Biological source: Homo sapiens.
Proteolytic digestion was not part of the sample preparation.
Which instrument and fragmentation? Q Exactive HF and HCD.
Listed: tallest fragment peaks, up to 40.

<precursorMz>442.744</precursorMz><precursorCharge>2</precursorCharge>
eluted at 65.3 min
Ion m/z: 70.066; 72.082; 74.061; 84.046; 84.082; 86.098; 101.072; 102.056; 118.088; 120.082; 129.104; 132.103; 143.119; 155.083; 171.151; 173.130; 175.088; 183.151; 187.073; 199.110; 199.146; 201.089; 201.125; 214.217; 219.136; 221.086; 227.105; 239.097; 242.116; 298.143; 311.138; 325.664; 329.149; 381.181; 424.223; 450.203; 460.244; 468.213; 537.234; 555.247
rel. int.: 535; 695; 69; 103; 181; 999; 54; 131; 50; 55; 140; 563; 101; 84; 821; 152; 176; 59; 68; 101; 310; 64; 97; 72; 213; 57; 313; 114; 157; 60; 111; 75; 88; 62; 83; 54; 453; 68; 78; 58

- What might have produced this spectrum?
  1. VVPEPGSSL | 0.99

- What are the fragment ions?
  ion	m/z
immonium P	70.066
immonium V	72.082
immonium E-H2O	84.046
immonium L/I	86.098
immonium E	102.056
y1	132.103
PG internal	155.083
a2	171.151
PE-CO internal	199.110
b2	199.146
y2-H2O	201.125
y2	219.136
PE internal	227.105
PGS internal	242.116
PGSS internal	329.149
PEPG internal	381.181
y5	460.244
PEPGS internal	468.213
PEPGSS internal	555.247

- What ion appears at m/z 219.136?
  The peak at m/z 219.136 is y2: the last 2 residues (SL), charge 1+.

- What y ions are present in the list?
  y1, y2 and y5.